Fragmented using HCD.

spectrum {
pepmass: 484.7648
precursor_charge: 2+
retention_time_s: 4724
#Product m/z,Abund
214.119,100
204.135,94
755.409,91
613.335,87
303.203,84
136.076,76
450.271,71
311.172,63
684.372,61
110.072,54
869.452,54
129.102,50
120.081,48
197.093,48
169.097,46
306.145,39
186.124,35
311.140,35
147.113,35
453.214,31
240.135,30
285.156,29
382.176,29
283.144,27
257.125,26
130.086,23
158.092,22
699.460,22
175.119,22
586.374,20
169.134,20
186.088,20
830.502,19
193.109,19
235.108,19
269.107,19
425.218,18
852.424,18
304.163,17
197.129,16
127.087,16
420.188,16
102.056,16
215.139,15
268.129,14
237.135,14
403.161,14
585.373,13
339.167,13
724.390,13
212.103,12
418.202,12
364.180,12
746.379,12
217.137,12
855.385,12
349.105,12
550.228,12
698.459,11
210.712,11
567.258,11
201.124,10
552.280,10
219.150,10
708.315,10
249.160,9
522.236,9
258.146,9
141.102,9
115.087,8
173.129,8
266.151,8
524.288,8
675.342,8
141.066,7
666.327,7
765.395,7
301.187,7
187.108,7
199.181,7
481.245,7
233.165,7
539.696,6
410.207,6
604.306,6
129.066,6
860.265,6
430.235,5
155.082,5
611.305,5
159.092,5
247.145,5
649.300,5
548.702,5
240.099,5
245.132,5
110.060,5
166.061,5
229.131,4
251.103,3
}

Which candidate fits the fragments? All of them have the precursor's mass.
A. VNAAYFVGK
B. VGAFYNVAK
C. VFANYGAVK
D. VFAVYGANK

Selected: A, VNAAYFVGK. Matching b and y ions: 12 for A, 2 for B, 3 for C and 4 for D.

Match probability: 99%
Assignments: 214.119: b2+ | 204.135: y2+ | 755.409: y7+ | 613.335: y5+ | 303.203: y3+ | 136.076: imm. Y | 450.271: y4+ | 684.372: y6+ | 869.452: y8+ | 129.102: y1-H2O+ | 120.081: imm. F | 197.093: b2-NH3+ | 306.145: AAY internal | 186.124: a2+ | 311.140: YF internal | 147.113: y1+ | 453.214: AAYF internal | 285.156: b3+ | 382.176: AYF internal | 283.144: YF-CO internal | 257.125: NAA internal | 130.086: y1-NH3+ | 158.092: NA-CO internal | 186.088: NA internal | 235.108: AY internal | 852.424: y8-NH3+ | 420.188: NAAY internal | 268.129: b3-NH3+ | 339.167: b4-NH3+ | 219.150: FV-CO internal | 666.327: b6+ | 765.395: b7+ | 187.108: y2-NH3+ | 481.245: AYFV internal | 410.207: YFV internal | 247.145: FV internal | 649.300: b6-NH3+